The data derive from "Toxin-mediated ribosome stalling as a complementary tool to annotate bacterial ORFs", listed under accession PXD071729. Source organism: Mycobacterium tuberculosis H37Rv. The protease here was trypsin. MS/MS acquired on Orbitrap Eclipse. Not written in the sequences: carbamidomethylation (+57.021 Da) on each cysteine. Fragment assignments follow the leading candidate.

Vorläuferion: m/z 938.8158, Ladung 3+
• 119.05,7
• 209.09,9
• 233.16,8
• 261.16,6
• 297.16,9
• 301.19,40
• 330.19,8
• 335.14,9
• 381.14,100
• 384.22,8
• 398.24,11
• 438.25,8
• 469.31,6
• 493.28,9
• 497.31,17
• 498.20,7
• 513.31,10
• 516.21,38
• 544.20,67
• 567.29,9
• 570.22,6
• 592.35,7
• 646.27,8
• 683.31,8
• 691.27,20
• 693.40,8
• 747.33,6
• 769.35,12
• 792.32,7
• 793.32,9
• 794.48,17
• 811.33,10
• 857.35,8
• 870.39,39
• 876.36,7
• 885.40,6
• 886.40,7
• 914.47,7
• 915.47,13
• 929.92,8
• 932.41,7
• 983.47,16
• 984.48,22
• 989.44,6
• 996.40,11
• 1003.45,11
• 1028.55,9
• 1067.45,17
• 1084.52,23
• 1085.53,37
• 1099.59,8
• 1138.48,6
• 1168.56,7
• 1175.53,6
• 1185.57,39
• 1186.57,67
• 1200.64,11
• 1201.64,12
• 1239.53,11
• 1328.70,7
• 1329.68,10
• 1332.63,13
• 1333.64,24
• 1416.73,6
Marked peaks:
y7	811.33
y9	996.40
y10	1067.45
y11	1138.48
y12	1239.53
b4	384.22
b5	497.31
b8	794.48
y7-H2O	793.32
y9-CH4SO	932.41
y10-CH4SO	1003.45
y12-CH4SO	1175.53
y15-NH3++	747.33
a5	469.31
Top candidate: VVGQLPTVPAQLTVTATAANATDTDM(+15.99)GR
Confidence in the match: strong, 90%
PTMs: oxidation on M26 | Monoisotopic mass: 2813.4229 Da | Precursor mass error: +0.9 ppm | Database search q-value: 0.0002 | Protein match: Probable fatty acid synthase Fas (Fatty acid synthetase) (fas, P95029) | Protein positions: 1126-1153 | Organism: Mycobacterium tuberculosis | Order taken from the database: V1-Q4, P6-V8, P9-A16, N20-A21, T22-R28